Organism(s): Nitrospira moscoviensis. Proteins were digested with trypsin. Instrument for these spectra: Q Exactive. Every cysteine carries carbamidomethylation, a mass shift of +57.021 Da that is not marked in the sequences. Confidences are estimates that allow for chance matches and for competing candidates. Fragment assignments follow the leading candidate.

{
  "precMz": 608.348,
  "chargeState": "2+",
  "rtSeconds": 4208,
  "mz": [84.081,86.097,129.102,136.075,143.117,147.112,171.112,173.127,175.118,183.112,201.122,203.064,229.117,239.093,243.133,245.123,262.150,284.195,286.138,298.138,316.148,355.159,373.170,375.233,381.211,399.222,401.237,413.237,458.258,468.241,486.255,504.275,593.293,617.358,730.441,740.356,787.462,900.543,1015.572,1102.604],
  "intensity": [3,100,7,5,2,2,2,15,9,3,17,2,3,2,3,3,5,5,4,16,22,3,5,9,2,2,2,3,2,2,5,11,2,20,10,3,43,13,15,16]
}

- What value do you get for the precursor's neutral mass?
  1214.681 Da, which is the difference m/z − 1.00728 multiplied by 2.

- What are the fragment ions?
  m/z 175.118: y1 +R
m/z 262.150: y2 +S
m/z 375.233: y3 +I
m/z 504.275: y4 +E
m/z 617.358: y5 +I
m/z 730.441: y6 +L
m/z 787.462: y7 +G
m/z 900.543: y8 +L
m/z 1015.572: y9 +D
m/z 1102.604: y10 +S
m/z 201.122: b2 +IS
m/z 316.148: b3 +D
m/z 486.255: b5 +LG
m/z 245.123: y2-NH3
m/z 183.112: b2-H2O
m/z 298.138: b3-H2O
m/z 468.241: b5-H2O
m/z 173.127: a2
m/z 458.258: a5
m/z 143.117: internal LG-CO
m/z 171.112: internal LG
m/z 203.064: internal SD
m/z 229.117: internal DL
m/z 243.133: internal IE
m/z 284.195: internal LGL
m/z 286.138: internal DLG
m/z 373.170: internal SDLG
m/z 399.222: internal DLGL
m/z 413.237: internal GLIE
m/z 86.097: imm(L/I)

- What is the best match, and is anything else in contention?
  ISDLGLIEISR, probability 99%

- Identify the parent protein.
  Ribonuclease G (rng, A0A0K2G8M1), residues 393 to 403.